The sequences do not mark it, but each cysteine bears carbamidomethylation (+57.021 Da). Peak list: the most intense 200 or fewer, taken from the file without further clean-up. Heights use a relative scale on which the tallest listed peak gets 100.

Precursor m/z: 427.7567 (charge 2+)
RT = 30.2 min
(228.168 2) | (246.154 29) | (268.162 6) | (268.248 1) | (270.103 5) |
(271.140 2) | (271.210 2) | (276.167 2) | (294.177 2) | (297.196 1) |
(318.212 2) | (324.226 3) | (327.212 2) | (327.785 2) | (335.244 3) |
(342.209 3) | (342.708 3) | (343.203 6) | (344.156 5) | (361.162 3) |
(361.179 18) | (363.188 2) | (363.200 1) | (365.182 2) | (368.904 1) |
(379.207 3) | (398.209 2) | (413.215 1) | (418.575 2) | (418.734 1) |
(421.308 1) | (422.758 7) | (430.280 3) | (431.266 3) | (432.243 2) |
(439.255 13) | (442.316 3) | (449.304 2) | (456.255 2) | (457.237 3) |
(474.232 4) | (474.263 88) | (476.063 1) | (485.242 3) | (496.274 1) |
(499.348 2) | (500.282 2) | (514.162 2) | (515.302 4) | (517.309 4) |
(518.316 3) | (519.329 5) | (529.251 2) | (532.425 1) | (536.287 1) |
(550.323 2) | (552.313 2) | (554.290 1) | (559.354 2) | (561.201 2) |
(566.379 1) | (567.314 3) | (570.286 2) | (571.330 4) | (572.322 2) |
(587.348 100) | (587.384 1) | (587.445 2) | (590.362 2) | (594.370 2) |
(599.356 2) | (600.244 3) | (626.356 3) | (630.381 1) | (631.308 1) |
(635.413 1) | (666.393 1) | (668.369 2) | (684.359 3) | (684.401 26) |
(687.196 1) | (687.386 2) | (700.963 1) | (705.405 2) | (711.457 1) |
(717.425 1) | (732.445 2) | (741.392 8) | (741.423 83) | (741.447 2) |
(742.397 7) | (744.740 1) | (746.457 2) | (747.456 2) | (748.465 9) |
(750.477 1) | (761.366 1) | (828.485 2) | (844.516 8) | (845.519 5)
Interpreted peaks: 246.154: y2, 361.179: y3, 474.263: y4, 587.348: y5, 294.177: y5 2+, 684.401: y6, 342.708: y6 2+, 741.423: y7, 268.162: b3, 344.156: y3-NH3, 456.255: y4-H2O, 457.237: y4-NH3, 666.393: y6-H2O, 324.226: internal PLL, 439.255: internal PLLD
First choice: LGPLLDAR, near certain, 99%
Modified residues: none
Elemental formula: C38H67N11O11
Calculated mass: 853.5022 Da
Precursor mass error: -3.9 ppm
Protein's organism: Caulobacter vibrioides
Residues whose order the peaks leave open: A7-R8

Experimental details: Sample from Caulobacter vibrioides NA1000. The sample: strain: NA1000; medium: PYE. Protease for the digest: trypsin. The measurements were made on timsTOF Pro.